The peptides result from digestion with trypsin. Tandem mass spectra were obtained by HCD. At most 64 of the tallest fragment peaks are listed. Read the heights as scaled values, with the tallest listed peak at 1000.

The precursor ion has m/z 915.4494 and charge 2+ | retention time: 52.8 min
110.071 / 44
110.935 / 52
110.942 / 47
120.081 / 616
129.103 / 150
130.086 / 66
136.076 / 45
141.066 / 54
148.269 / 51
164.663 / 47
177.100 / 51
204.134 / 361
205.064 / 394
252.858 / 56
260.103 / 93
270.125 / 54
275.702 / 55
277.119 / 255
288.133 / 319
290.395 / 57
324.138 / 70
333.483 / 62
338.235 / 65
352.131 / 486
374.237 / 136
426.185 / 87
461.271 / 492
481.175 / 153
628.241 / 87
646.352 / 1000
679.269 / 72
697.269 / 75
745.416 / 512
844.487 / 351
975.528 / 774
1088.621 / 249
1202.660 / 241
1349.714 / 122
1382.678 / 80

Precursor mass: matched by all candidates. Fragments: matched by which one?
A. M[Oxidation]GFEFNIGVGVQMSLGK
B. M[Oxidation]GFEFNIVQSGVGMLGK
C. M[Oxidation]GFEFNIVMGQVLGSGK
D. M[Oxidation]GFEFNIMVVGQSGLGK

D - M[Oxidation]GFEFNIMVVGQSGLGK. Matches among the b and y ions: 9 for A, 9 for B, 11 for C and 14 for D.

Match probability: 0.99
Assigned peaks: 120.081 -> immonium F; 129.103 -> y1-H2O; 130.086 -> y1-NH3; 141.066 -> b2-CH4SO; 204.134 -> y2; 205.064 -> b2; 277.119 -> internal FE; 288.133 -> b3-CH4SO; 324.138 -> a3; 352.131 -> b3; 374.237 -> y4; 461.271 -> y5; 481.175 -> b4; 628.241 -> b5; 646.352 -> y7; 745.416 -> y8; 844.487 -> y9; 975.528 -> y10; 1088.621 -> y11; 1202.660 -> y12; 1349.714 -> y13